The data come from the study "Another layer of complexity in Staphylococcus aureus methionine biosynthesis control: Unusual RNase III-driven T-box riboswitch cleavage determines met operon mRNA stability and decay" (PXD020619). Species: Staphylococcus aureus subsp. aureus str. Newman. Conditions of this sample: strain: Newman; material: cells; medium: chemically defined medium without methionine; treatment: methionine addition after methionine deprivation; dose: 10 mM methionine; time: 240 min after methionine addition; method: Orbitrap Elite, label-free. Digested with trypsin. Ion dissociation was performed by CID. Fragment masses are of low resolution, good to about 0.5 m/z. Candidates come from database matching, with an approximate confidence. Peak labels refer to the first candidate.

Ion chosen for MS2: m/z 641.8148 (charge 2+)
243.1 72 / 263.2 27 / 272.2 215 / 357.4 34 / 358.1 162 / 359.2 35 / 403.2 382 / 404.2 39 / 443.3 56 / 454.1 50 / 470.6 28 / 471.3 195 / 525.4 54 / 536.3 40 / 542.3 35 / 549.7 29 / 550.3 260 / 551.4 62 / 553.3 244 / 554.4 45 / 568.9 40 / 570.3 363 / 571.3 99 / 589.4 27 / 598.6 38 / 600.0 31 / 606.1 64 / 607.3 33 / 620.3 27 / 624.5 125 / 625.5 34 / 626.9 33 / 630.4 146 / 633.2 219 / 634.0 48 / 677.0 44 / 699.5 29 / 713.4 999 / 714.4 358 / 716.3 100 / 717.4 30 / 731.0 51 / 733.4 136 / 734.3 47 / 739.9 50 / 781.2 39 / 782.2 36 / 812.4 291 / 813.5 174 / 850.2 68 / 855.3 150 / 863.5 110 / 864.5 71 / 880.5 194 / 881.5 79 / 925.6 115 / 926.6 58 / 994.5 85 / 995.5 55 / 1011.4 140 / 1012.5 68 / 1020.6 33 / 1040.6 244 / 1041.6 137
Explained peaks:
m/z 272.2: y(2) +PR
m/z 403.2: y(3) +M
m/z 550.3: y(4) +F
m/z 713.4: y(5) +Y
m/z 812.4: y(6) +V
m/z 925.6: y(7) +L
m/z 1040.6: y(8) +D
m/z 243.1: b(2) +[+57.0215]-GQ
m/z 358.1: b(3) +D
m/z 471.3: b(4) +L
m/z 570.3: b(5) +V
m/z 733.4: b(6) +Y
m/z 880.5: b(7) +F
m/z 1011.4: b(8) +M
m/z 553.3: b(5)-NH3
m/z 716.3: b(6)-NH3
m/z 863.5: b(7)-NH3
m/z 994.5: b(8)-NH3
m/z 633.2: precursor-H2O^2
m/z 359.2: b(3)+i
m/z 404.2: y(3)+i
m/z 551.4: y(4)+i
m/z 554.4: b(5)-NH3+i
m/z 571.3: b(5)+i
m/z 714.4: y(5)+i
m/z 717.4: b(6)-NH3+i
m/z 734.3: b(6)+i
m/z 813.5: y(6)+i
m/z 864.5: b(7)-NH3+i
m/z 881.5: b(7)+i
m/z 926.6: y(7)+i
m/z 995.5: b(8)-NH3+i
m/z 1012.5: b(8)+i
m/z 1041.6: y(8)+i
Assignment: [+57.0215]-GQDLVYFMPR - moderate